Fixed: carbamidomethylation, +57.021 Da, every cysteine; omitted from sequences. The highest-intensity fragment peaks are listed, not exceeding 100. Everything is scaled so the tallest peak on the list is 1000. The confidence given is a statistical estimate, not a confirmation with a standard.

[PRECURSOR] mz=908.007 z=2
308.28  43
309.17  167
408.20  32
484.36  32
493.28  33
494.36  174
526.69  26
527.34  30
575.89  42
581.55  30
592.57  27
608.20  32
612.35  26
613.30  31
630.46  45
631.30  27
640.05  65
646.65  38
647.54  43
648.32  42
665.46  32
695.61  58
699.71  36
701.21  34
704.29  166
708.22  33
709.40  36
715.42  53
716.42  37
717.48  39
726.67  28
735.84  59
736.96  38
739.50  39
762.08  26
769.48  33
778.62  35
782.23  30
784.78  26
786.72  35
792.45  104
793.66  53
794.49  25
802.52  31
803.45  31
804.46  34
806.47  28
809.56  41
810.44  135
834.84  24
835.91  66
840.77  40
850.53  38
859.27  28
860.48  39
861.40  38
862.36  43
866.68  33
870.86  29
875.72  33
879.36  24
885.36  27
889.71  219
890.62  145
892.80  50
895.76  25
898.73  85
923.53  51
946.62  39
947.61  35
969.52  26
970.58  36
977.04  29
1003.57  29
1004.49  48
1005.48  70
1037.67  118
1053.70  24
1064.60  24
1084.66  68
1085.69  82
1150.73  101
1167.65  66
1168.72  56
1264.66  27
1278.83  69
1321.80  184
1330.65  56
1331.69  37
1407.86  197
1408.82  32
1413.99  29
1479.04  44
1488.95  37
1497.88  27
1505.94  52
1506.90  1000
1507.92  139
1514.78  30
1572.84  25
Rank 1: R(+10)VIDSTGALNLQEVPGK(+8)
Assignment confidence: high, 99%
Competing matches: none found
Matched intensity: 43% | Backbone bonds with an ion: 10 of 16 | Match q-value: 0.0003 | Precursor neutral mass: 1813.999 Da
Fragment assignments:
y(3): 309.17
b(4): 494.36
b(5): 581.55
b(7): 739.50
y(7): 778.62
b(8)-H2O: 792.45
b(8): 810.44
precursor-H2O^2: 898.73
b(9): 923.53
b(10): 1037.67
b(11): 1150.73
b(12): 1278.83
y(13): 1321.80
b(13): 1407.86
b(13) 13C: 1408.82
b(14)-H2O: 1488.95
b(14): 1506.90
b(14) 13C: 1507.92

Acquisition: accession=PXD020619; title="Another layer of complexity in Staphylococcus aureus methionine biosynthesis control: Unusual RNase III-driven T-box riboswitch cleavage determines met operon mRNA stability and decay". Sampled organism(s): Staphylococcus aureus subsp. aureus str. Newman. Digestion of the proteins employed trypsin. Fragment ions were generated by CID. Fragments were measured at unit resolution, so match them within 0.5 m/z.